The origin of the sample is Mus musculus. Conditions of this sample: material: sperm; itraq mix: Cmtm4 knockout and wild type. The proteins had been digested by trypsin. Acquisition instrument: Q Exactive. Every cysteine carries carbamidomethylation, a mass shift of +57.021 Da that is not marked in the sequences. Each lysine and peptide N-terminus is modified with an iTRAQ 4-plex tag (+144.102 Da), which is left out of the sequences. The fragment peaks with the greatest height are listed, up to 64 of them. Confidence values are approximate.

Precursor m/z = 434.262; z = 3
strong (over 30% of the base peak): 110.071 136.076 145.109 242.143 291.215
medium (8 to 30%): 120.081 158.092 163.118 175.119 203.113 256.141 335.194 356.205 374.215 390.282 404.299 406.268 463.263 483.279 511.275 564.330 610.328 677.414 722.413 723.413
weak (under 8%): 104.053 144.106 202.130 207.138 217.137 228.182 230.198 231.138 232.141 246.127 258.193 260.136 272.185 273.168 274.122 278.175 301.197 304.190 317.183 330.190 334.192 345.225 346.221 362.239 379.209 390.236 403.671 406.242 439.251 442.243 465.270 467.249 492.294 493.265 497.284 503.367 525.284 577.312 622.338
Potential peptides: {"AGTHILCIK": "confident, 99%"}
PTMs: only the fixed ones; Formula: C52[13C]6H101N15[15N]2O14S; Explained intensity: 42%; Bonds covered: 7 of 8; Neutral mass: 1299.764 Da; Order not shown by the fragments: A1-G2
Interpreted peaks:
y1	291.215
y2	404.299
y3	564.330
y4	677.414
b2	273.168
b3	374.215
b4	511.275
b4++	256.141
b3-H2O	356.205
b4-H2O	493.265
a3	346.221
a4	483.279
immonium H	110.071
intact tag	145.109